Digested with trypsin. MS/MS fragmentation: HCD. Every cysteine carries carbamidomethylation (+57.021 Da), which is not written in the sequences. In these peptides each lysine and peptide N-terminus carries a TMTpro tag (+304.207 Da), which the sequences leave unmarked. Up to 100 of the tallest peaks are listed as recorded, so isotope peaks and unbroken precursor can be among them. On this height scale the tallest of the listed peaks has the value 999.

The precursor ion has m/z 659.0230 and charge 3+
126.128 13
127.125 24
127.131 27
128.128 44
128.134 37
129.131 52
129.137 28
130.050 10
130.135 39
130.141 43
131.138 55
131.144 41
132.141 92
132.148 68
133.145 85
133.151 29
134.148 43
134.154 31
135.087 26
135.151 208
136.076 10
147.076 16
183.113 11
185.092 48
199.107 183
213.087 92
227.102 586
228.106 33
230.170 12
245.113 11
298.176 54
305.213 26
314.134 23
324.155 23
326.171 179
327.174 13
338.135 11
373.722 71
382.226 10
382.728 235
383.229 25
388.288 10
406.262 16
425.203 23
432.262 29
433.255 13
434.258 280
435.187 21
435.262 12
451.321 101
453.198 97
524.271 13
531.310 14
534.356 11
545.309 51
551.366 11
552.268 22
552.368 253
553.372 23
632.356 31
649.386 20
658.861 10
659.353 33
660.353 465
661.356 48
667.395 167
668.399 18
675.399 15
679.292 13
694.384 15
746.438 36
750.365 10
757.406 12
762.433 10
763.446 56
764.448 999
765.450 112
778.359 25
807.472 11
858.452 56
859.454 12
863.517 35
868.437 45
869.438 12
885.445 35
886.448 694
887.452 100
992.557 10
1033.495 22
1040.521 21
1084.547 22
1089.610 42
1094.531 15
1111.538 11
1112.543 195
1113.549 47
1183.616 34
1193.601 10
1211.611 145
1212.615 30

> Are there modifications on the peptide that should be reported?
No, none.

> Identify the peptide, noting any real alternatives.
EPEPEPEVPDTK
Match confidence: 99%

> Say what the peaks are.
- 451.321: y1
- 552.368: y2
- 667.395: y3
- 764.448: y4
- 382.728: y4^2
- 863.517: y5
- 432.262: y5^2
- 992.557: y6
- 1089.610: y7
- 545.309: y7^2
- 434.258: b1
- 531.310: b2
- 757.406: b4
- 886.448: b5
- 1112.543: b7
- 1211.611: b8
- 534.356: y2-H2O
- 649.386: y3-H2O
- 746.438: y4-H2O
- 373.722: y4-H2O^2
- 868.437: b5-H2O
- 1094.531: b7-H2O
- 1193.601: b8-H2O
- 406.262: a1
- 632.356: a3
- 858.452: a5
- 1084.547: a7
- 1183.616: a8
- 185.092: internal PD-CO
- 199.107: internal PE-CO
- 213.087: internal PD
- 227.102: internal PE
- 314.134: internal PDT
- 324.155: internal PEP
- 326.171: internal PEV
- 453.198: internal PEPE
- 552.268: internal PEPEV
- 679.292: internal PEPEPE
- 305.213: whole tag
- 126.128: reporter
- 127.125: reporter
- 127.131: reporter
- 128.128: reporter
- 128.134: reporter
- 129.131: reporter
- 129.137: reporter
- 130.135: reporter
- 130.141: reporter
- 131.138: reporter
- 131.144: reporter
- 132.141: reporter
- 132.148: reporter
- 133.145: reporter
- 133.151: reporter
- 134.148: reporter
- 134.154: reporter
- 135.151: reporter
- 228.106: internal PE+i
- 327.174: internal PEV+i
- 383.229: y4^2+i
- 435.262: b1+i
- 553.372: y2+i
- 668.399: y3+i
- 765.450: y4+i
- 859.454: a5+i
- 869.438: b5-H2O+i
- 887.452: b5+i
- 1113.549: b7+i
- 1212.615: b8+i

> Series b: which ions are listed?
b1, b2, b4, b5, b7 and b8.

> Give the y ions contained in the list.
y1, y2, y3, y4, y5, y6 and y7.